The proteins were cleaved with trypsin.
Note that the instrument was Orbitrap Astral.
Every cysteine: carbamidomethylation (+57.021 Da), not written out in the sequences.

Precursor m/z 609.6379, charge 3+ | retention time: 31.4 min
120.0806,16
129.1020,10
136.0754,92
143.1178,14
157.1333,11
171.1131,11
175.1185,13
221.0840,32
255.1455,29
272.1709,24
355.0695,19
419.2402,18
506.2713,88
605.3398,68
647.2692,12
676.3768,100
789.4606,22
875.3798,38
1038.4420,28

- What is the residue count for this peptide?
  16 residues.

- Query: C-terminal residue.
  Arginine, symbol R.

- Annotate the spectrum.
  120.0806 -> immonium F | 136.0754 -> immonium Y | 143.1178 -> internal AV-CO | 157.1333 -> a2 | 171.1131 -> internal AV | 175.1185 -> y1 | 255.1455 -> y2-NH3 | 272.1709 -> y2 | 419.2402 -> y3 | 506.2713 -> y4 | 605.3398 -> y5 | 647.2692 -> b6 | 676.3768 -> y6 | 789.4606 -> y7 | 875.3798 -> b8 | 1038.4420 -> b9

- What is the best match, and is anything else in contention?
  - LAAEM(+15.99)DLDYLAVSFPR (probable, 95%)

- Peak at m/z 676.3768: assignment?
  Peak at m/z 676.3768, assigned y6: the last 6 residues (AVSFPR), charge 1+.

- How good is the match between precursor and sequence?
  The m/z calculates to 609.6380, so the error is -0.1 ppm.

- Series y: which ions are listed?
  y1, y2, y3, y4, y5, y6 and y7.

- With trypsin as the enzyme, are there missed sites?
  Zero missed sites.